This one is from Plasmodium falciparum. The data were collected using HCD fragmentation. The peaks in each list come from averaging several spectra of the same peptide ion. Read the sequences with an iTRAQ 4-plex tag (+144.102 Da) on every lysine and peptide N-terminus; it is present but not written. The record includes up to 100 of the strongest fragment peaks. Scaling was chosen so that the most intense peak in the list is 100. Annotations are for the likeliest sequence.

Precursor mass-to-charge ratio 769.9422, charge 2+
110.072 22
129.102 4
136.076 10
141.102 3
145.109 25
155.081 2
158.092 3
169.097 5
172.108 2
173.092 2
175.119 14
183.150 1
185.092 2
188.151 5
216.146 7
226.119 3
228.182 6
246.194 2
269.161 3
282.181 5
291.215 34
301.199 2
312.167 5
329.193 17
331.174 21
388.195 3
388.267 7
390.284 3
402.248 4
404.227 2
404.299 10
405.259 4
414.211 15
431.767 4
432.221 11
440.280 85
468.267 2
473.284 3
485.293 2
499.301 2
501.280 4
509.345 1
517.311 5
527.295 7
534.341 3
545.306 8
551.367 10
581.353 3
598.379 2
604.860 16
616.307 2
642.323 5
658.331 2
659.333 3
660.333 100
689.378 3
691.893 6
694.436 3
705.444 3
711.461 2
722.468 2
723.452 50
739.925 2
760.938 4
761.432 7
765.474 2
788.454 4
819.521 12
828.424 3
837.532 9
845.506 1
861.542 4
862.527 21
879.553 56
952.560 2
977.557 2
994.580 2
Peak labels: 660.333 (b5) | 440.280 (y8²⁺) | 879.553 (y8) | 145.109 (intact tag) | 331.174 (b2) | 862.527 (y8-NH3) | 329.193 (y3) | 604.860 (y11²⁺) | 414.211 (b3-H2O) | 175.119 (y1) | 432.221 (b3) | 551.367 (internal PALLR) | 545.306 (b4) | 761.432 (parent-NH3²⁺) | 216.146 (b1) | 527.295 (b4-H2O) | 188.151 (a1) | 642.323 (b5-H2O) | 169.097 (internal PA) | 517.311 (a4) | 312.167 (y3-NH3) | 282.181 (internal PAL) | 760.938 (parent-H2O²⁺) | 431.767 (y8-NH3²⁺) | 694.436 (y6-NH3) | 158.092 (y1-NH3) | 581.353 (y5-NH3) | 141.102 (internal PA-CO) | 828.424 (b7) | 598.379 (y5) | 977.557 (y9-NH3) | 994.580 (y9) | 765.474 (y7-NH3) | 404.227 (a3) | 468.267 (y4-NH3) | 711.461 (y6) | 155.081 (internal PG) | 485.293 (y4)
Candidate: ADTLDPALLRPGR (secure, 99%)
Modifications: only the fixed ones
Elemental formula: C64[13C]3H115N20[15N]O20
Monoisotopic mass: 1537.8698 Da
Residues whose order the peaks leave open: P6-A7, P11-G12